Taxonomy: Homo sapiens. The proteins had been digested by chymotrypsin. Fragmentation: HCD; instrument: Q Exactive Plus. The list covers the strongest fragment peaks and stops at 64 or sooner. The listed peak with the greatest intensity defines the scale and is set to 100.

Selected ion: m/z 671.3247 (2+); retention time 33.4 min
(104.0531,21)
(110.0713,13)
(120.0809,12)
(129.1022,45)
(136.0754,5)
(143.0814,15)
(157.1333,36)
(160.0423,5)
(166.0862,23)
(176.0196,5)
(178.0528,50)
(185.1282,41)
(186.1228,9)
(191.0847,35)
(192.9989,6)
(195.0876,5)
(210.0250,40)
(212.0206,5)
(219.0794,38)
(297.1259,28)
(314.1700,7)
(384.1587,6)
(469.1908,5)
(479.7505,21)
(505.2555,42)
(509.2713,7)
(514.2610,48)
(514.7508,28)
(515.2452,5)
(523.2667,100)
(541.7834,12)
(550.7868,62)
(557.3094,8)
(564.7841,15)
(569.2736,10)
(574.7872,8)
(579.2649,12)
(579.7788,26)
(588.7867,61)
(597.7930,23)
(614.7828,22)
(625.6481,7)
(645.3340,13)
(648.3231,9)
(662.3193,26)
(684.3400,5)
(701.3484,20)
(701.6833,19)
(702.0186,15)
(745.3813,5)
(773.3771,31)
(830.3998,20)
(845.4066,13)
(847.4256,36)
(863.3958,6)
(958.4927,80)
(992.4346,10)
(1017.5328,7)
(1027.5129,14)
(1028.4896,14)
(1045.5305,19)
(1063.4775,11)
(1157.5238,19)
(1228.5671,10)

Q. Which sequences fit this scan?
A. LAESRSEGKSMF
Reliability: near certain, 99%

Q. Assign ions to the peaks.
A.
m/z 523.2667: b(10)(2+)
m/z 958.4927: b(9)
m/z 588.7867: b(11)(2+)
m/z 514.2610: b(10)-H2O(2+)
m/z 185.1282: b(2)
m/z 219.0794: internal-SM
m/z 157.1333: a(2)
m/z 191.0847: internal-SM-CO
m/z 773.3771: b(7)
m/z 297.1259: y(2)
m/z 662.3193: precursor-H2O(2+)
m/z 579.7788: b(11)-H2O(2+)
m/z 166.0862: y(1)
m/z 614.7828: y(11)(2+)
m/z 104.0531: immonium M
m/z 479.7505: b(9)(2+)
m/z 830.3998: b(8)
m/z 1045.5305: b(10)
m/z 1157.5238: y(10)
m/z 1028.4896: y(9)
m/z 1027.5129: b(10)-H2O
m/z 120.0809: immonium F
m/z 579.2649: y(10)(2+)
m/z 1228.5671: y(11)
m/z 569.2736: y(5)
m/z 186.1228: internal-GK
m/z 314.1700: b(3)
m/z 1017.5328: a(10)
m/z 384.1587: y(3)
m/z 745.3813: a(7)

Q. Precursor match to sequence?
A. The error is -3.4 ppm relative to the theoretical m/z of 671.3270.

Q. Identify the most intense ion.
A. m/z 523.2667, ion b(10)(2+), the first 10 residues (LAESRSEGKS), charge 2+.

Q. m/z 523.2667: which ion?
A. m/z: 523.2667 | Ion: b(10)(2+) | Description: the first 10 residues (LAESRSEGKS), charge 2+

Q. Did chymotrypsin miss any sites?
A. 1, located after L1.